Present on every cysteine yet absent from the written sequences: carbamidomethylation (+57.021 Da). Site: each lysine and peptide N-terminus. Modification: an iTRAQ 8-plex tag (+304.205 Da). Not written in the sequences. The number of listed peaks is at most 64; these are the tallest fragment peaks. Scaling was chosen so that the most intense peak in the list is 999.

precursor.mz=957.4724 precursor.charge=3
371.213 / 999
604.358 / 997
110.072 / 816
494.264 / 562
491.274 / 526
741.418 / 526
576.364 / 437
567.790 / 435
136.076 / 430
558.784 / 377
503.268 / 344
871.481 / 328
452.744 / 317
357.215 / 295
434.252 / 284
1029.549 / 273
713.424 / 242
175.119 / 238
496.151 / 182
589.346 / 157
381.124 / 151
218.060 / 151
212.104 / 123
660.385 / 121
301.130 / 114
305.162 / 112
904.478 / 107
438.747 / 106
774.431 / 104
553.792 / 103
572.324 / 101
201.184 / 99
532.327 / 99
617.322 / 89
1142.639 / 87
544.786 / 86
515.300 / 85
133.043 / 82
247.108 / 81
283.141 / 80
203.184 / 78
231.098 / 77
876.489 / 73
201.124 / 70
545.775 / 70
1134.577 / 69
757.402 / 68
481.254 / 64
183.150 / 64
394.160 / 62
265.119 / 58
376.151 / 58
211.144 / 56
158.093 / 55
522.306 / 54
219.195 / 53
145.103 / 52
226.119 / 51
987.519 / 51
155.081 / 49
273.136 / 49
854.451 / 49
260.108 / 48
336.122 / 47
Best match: EGLHYTEVCGYDIASPNAGPLFR (confidence 99%)
Molecular formula: C121[13C]7H192N33[15N]O39S
Error: -2.0 ppm
Explained intensity: 91%
Backbone bonds with an ion: 16 of 22
Measured neutral mass: 2869.395 Da
Order not shown by the fragments: C9-D12, A14-S15, P20-F22
Fragment assignments: b4++ at 371.213, b3 at 604.358, immonium H at 110.072, b6-H2O++ at 494.264, b2 at 491.274, b4 at 741.418, a3 at 576.364, b7++ at 567.790, immonium Y at 136.076, b7-H2O++ at 558.784, b6++ at 503.268, y8 at 871.481, b5++ at 452.744, b1 at 434.252, y10 at 1029.549, a4 at 713.424, y1 at 175.119, internal CGYD at 496.151, y5 at 589.346, internal CGY at 381.124, internal CG at 218.060, internal PN at 212.104, y6 at 660.385, internal HY at 301.130, y2-NH3 at 305.162, b5 at 904.478, y7 at 774.431, y5-NH3 at 572.324, y4 at 532.327, b8++ at 617.322, y11 at 1142.639, y4-NH3 at 515.300, immonium C(cam) at 133.043, internal YT-H2O at 247.108, internal PNA at 283.141, internal TE at 231.098, a5 at 876.489, b7 at 1134.577, y7-NH3 at 757.402, internal PL-CO at 183.150, internal YTE at 394.160, internal YT at 265.119, internal YTE-H2O at 376.151, internal PL at 211.144, y1-NH3 at 158.093, internal AGP at 226.119, b6-H2O at 987.519, internal GP at 155.081, internal HY-CO at 273.136, y8-NH3 at 854.451, internal VC at 260.108, internal GYD at 336.122

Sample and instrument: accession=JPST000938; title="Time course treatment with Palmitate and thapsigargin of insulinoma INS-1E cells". Source species: Rattus rattus. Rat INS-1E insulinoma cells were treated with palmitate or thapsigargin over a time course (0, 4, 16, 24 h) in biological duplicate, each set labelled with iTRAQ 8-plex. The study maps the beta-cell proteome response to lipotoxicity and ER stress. Conditions of this sample: material: INS-1E insulinoma cells; strain: INS-1E. The proteins were cleaved with trypsin. Recorded with HCD fragmentation (instrument: LTQ Orbitrap Velos).